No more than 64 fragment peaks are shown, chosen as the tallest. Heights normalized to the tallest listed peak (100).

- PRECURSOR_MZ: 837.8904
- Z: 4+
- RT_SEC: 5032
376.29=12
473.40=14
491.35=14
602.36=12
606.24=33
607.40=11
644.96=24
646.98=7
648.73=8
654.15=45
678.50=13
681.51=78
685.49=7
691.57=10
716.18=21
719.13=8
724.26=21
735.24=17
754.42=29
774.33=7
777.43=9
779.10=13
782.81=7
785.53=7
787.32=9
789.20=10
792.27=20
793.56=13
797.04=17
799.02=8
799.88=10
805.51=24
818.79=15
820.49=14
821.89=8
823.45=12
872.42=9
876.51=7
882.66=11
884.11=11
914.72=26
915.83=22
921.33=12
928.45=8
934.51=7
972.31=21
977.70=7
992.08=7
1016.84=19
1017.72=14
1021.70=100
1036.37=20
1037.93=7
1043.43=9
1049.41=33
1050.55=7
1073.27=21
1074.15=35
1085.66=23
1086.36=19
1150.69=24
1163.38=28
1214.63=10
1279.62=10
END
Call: [TMT6plex]-PTGDFDSK[TMT6plex]PS[Phospho]WADQVEEEGEDDK[TMT6plex] [0.55]; [TMT6plex]-PTGDFDS[Phospho]K[TMT6plex]PSWADQVEEEGEDDK[TMT6plex] [0.25]; [TMT6plex]-PT[Phospho]GDFDSK[TMT6plex]PSWADQVEEEGEDDK[TMT6plex] [0.15]
Source protein: Eukaryotic translation initiation factor 3 subunit G (EIF3G, O75821)
Species: Homo sapiens
Observed mass: 3347.532 Da
Peak labels for the leading candidate:
376.29,y1
491.35,y2
606.24,y3
607.40,y3 13C
654.15,b8++
735.24,y4
774.33,y5-H2O
792.27,y5
797.04,y12++
914.72,b12++
921.33,y6
1021.70,y15++
1036.37,b15-H3PO4++ or b14++
1085.66,b15++
1214.63,b17++

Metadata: Sample origin: Homo sapiens. Sample details: strain: HEK293T; material: cells; extract: phosphopeptide enrichment (Fe-NTA); fraction: 5. Proteins were proteolysed with trypsin. Data were collected with CID fragmentation on Orbitrap Fusion Lumos. MS2 resolution: low (0.5 m/z tolerance).